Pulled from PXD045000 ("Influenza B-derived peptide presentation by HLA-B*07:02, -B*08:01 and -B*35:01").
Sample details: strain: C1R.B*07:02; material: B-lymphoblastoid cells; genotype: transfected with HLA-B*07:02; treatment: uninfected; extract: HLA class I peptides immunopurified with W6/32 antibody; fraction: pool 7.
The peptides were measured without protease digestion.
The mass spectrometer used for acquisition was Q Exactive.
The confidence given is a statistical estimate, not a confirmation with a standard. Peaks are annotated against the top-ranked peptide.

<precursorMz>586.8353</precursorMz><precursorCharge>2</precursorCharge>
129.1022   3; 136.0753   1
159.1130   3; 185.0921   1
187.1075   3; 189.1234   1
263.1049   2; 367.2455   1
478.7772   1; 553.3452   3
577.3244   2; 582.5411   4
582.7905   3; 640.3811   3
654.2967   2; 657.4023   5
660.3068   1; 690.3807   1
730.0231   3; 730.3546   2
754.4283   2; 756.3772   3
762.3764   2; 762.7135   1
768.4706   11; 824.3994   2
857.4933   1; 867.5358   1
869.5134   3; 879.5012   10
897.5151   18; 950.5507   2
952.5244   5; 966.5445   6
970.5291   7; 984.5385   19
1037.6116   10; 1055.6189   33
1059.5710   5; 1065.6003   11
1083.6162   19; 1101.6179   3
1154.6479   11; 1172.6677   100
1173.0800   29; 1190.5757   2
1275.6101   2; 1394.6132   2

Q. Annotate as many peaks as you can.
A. y2 +VA (189.1234), y10 (1059.5710), b3 +IPR (367.2455), b5 +SV (553.3452), b6 +S (640.3811), b7 +K (768.4706), b8 +E (897.5151), b9 +S (984.5385), b10 +V (1083.6162), b8-H2O (879.5012), b9-H2O (966.5445), b10-H2O (1065.6003), a10 (1055.6189), prec (1172.6677)

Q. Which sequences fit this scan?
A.
  IPRSVSKESVA: 99%

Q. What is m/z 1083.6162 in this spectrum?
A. That peak, m/z 1083.6162, is b10: the first 10 residues (IPRSVSKESV), charge 1+.